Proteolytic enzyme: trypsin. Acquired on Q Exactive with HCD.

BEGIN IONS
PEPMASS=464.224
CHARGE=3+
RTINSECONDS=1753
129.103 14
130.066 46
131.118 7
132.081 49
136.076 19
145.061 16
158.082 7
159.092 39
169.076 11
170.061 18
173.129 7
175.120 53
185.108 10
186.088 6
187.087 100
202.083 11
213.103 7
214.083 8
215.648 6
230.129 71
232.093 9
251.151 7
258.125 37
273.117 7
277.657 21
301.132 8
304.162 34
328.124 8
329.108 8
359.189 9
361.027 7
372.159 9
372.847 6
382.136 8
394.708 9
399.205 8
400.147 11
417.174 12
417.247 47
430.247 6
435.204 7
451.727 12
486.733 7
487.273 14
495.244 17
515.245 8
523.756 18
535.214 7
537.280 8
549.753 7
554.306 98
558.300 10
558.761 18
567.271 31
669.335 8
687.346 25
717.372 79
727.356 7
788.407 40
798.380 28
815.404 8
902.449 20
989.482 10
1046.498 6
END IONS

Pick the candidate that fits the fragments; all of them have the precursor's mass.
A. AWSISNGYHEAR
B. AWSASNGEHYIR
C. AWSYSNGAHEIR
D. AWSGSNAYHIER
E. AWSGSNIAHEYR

Option D, AWSGSNAYHIER.

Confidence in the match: firm, 99%
Fragment ions:
mz,ion
136.076,imm Y
145.061,internal SG
159.092,imm W
175.120,y1
186.088,internal NA
202.083,internal SN
214.083,internal SGS-H2O
230.129,a2
232.093,internal SGS
251.151,internal HI
258.125,b2
277.657,y4 2+
301.132,internal YH
304.162,y2
359.189,y5 2+
394.708,y6 2+
417.247,y3
451.727,y7 2+
486.733,y8-NH3 2+
495.244,y8 2+
515.245,y9-NH3 2+
523.756,y9 2+
537.280,y4-NH3
554.306,y4
558.761,y10-NH3 2+
567.271,y10 2+
717.372,y5
788.407,y6
902.449,y7
989.482,y8
1046.498,y9